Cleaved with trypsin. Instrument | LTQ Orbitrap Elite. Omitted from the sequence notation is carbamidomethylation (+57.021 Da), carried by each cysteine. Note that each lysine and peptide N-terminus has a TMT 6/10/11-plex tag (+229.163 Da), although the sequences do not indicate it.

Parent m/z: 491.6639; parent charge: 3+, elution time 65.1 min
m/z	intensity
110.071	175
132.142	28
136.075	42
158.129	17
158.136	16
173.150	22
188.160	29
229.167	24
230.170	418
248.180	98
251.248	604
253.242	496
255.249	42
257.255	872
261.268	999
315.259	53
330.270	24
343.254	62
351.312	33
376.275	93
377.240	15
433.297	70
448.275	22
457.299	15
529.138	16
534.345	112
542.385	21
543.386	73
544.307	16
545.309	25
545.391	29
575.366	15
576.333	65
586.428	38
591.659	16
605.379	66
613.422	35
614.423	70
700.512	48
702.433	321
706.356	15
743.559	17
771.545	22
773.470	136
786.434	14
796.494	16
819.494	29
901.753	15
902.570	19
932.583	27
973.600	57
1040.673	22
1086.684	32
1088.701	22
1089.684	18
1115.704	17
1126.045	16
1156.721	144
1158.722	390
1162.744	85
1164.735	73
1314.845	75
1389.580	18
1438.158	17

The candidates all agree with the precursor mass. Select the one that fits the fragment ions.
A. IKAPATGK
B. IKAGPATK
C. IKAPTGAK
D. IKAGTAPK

Answer: A

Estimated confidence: 99%
What each peak is:
  376.275 y1
  433.297 y2
  534.345 y3
  605.379 y4
  702.433 y5
  773.470 y6
  343.254 b1
  700.512 b2
  771.545 b3
  315.259 a1
  743.559 a3
  230.170 cleaved tag